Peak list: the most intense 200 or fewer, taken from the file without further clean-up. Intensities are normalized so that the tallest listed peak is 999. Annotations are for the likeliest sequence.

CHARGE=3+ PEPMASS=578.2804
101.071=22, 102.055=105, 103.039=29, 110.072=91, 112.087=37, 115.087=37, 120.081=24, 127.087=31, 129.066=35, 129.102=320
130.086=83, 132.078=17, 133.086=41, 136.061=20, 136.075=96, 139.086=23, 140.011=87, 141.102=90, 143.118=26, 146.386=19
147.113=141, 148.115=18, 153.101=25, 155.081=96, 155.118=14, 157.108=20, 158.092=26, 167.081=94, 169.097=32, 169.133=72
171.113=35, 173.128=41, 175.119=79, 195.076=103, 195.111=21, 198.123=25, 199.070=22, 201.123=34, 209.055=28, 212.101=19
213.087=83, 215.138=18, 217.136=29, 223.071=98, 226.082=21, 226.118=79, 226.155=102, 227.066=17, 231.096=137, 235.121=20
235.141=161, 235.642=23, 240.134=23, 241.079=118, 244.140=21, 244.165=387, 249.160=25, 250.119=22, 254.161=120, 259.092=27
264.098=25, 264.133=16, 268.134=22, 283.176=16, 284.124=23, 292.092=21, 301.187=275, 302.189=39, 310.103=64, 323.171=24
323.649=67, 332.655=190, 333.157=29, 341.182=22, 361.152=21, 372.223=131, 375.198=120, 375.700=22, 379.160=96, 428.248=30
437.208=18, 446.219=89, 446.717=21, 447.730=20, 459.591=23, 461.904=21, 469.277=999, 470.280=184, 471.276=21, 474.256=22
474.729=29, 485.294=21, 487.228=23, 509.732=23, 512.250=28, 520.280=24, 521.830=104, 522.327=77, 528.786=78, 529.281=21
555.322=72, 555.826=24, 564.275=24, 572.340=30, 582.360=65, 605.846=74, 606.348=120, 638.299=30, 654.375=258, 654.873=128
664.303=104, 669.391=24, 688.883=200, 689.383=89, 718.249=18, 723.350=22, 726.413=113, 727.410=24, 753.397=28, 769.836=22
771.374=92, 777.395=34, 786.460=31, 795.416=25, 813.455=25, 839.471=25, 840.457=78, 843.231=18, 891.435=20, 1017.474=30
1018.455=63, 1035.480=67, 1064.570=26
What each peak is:
y1+ +K	147.11
y2+ +P	244.17
y3+ +G	301.19
y4+ +A	372.22
y5+ +P	469.28
y5++	235.14
y6+ +I	582.36
y7+ +S	669.39
y8+ +G	726.41
y9+ +N	840.46
y11++ +RI	555.32
y12++ +T	605.85
y13++ +P	654.38
b2+ +EE	259.09
y1-H2O+	129.10
y1-NH3+	130.09
y2-H2O+	226.16
y3-H2O+	283.18
y14-H3PO4++	688.88
b2-H2O+	241.08
a1+	102.06
a2+	231.10
int(AG-CO)	101.07
int(GP-CO)	127.09
int(AG)	129.07
int(PA-CO)	141.10
int(GP)	155.08
int(PA)	169.10
int(SI-CO)	173.13
int(SI)	201.12
int(PAG)	226.12
int(PAGP)	323.17
immonium R-NH3	112.09
y1+ 13C	148.12
y5++ 13C	235.64
y3+ 13C	302.19
y5+ 13C	470.28
y11++ 13C	555.83
y13++ 13C	654.87
y14-H3PO4++ 13C	689.38
y8+ 13C	727.41
Interpretation: EES(ph)PTRINGSIPAGPK (99%)
PTMs: phosphorylation on S3; Formula: C70H118N21O28P; Monoisotopic mass: 1731.8193 Da; Explained intensity: 56%; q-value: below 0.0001; Observed mass: 1731.819 Da; Order taken from the database: R6-I7

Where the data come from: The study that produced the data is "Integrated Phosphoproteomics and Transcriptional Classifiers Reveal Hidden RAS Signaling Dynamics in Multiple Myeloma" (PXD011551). The sample was prepared from Homo sapiens. Sample conditions: health: multiple myeloma; strain: AMO-1; extract: phosphopeptide enrichment (Fe3+-IMAC). Enzyme used for proteolysis: trypsin. MS instrument: Q Exactive Plus | fragmentation: HCD.